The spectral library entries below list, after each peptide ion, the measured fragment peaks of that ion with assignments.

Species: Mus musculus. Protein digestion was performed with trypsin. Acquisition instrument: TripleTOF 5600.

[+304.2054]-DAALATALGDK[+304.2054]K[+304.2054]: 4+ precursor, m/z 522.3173
  110.069 -- 23
  136.073 -- 8
  139.083 -- 5
  141.092 -- 13
  141.102 -- 6
  143.097 -- 13
  145.096 -- 13
  145.105 -- 9
  147.107 -- 10
  155.078 -- 7
  157.095 -- 6
  158.080 -- 6
  159.103 -- 11
  160.086 -- 33
  161.106 -- 9
  162.092 -- 16
  163.110 -- 6
  165.113 -- 5
  174.102 -- 7
  175.119 -- 10
  201.180 -- 48
  203.182 -- 21
  205.190 -- 10
  219.190 -- 24
  221.193 -- 10
  223.197 -- 6
  305.208 -- 9
  305.209 -- 20 [intact tag]
  323.220 -- 17
  363.252 -- 7
  364.254 -- 12
  376.242 -- 12
  388.245 -- 6
  415.236 -- 6
  418.291 -- 8
  420.233 -- 45 [b1]
  440.269 -- 9
  442.266 -- 6
  442.308 -- 6 [y2++]
  451.313 -- 32 [y1]
  461.296 -- 5
  463.276 -- 7 [a2]
  491.269 -- 43 [b2]
  513.308 -- 8
  528.333 -- 14 [y4++]
  534.312 -- 12 [a3]
  534.333 -- 7
  562.309 -- 100 [b3]
  564.396 -- 5
  579.411 -- 6
  612.390 -- 8
  641.392 -- 6
  647.408 -- 6
  675.389 -- 31 [b4]
  675.409 -- 13
  679.420 -- 9
  746.423 -- 9 [b5]
  746.448 -- 9
  751.465 -- 12
  829.473 -- 11 [b6-H2O]
  864.541 -- 6
  872.508 -- 8
  1168.744 -- 11 [y5]
  1793.000 -- 6
Conf.: 99%

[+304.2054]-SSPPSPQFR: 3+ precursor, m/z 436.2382
  110.073 -- 3
  126.055 -- 3
  128.065 -- 3
  139.085 -- 4
  141.091 -- 4
  142.079 -- 4
  143.100 -- 3
  144.070 -- 3
  145.102 -- 4
  147.106 -- 3
  155.079 -- 3
  157.097 -- 6
  158.079 -- 14
  158.091 -- 5 [y1-NH3]
  159.106 -- 8
  160.087 -- 100
  161.110 -- 5
  162.093 -- 34
  166.099 -- 7
  167.081 -- 6
  171.102 -- 3
  174.112 -- 4
  175.096 -- 3
  175.119 -- 5 [y1]
  181.642 -- 3
  185.091 -- 4
  189.113 -- 4
  195.079 -- 3
  201.185 -- 5
  203.184 -- 6
  218.121 -- 3
  219.197 -- 6
  226.119 -- 6
  305.213 -- 12 [intact tag]
  322.187 -- 3 [y2]
  323.135 -- 4
  323.218 -- 3
  345.177 -- 4
  364.247 -- 4 [a1]
  374.229 -- 17
  392.243 -- 8 [b1]
  421.270 -- 3
  433.270 -- 3
  443.259 -- 6
  450.253 -- 5 [y3]
  451.280 -- 4 [a2]
  461.261 -- 18 [b2-H2O]
  461.288 -- 4
  476.297 -- 3
  478.277 -- 3
  479.267 -- 7
  479.285 -- 8 [b2]
  487.262 -- 3
  513.246 -- 4
  530.260 -- 5
  530.287 -- 3
  547.303 -- 14 [y4]
  561.292 -- 3
  634.331 -- 9 [y5]
  713.361 -- 8
  713.382 -- 8 [y6-H2O]
  731.391 -- 21 [y6]
  731.426 -- 5
  828.432 -- 4 [y7]
Conf.: 99%

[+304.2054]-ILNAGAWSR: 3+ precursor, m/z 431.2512
  112.088 -- 8
  130.063 -- 43
  132.081 -- 18
  136.075 -- 31
  141.094 -- 18
  142.100 -- 10
  143.102 -- 37
  145.099 -- 17
  147.109 -- 16
  157.135 -- 10
  158.076 -- 9
  159.090 -- 73 [Imm-W]
  159.099 -- 27
  160.087 -- 51
  161.110 -- 10
  162.093 -- 12
  163.109 -- 12
  166.100 -- 8
  169.068 -- 9
  170.062 -- 14
  175.118 -- 47 [y1]
  185.130 -- 9
  186.089 -- 10
  186.148 -- 8
  187.084 -- 16
  201.179 -- 18
  203.101 -- 8
  203.184 -- 18
  205.192 -- 9
  219.190 -- 15
  229.128 -- 9
  245.125 -- 10 [y2-NH3]
  254.148 -- 9
  262.149 -- 21 [y2]
  304.225 -- 19
  304.238 -- 9
  305.206 -- 36
  305.209 -- 31 [intact tag]
  315.175 -- 25
  376.248 -- 23
  386.194 -- 8
  390.294 -- 12 [a1]
  404.279 -- 8
  414.176 -- 9
  417.289 -- 11
  418.291 -- 100 [b1]
  420.241 -- 9
  434.258 -- 9
  445.273 -- 8
  448.233 -- 21 [y3]
  451.318 -- 13
  488.260 -- 20
  519.264 -- 10 [y4]
  531.386 -- 12 [b2]
  576.292 -- 47 [y5]
  577.370 -- 8
  601.347 -- 14
  645.417 -- 24 [b3]
  647.325 -- 17 [y6]
  688.374 -- 20
  744.334 -- 11 [y7-NH3]
  756.458 -- 8 [b5-NH3]
  761.363 -- 21 [y7]
  857.429 -- 9 [y8-NH3]
Conf.: 99%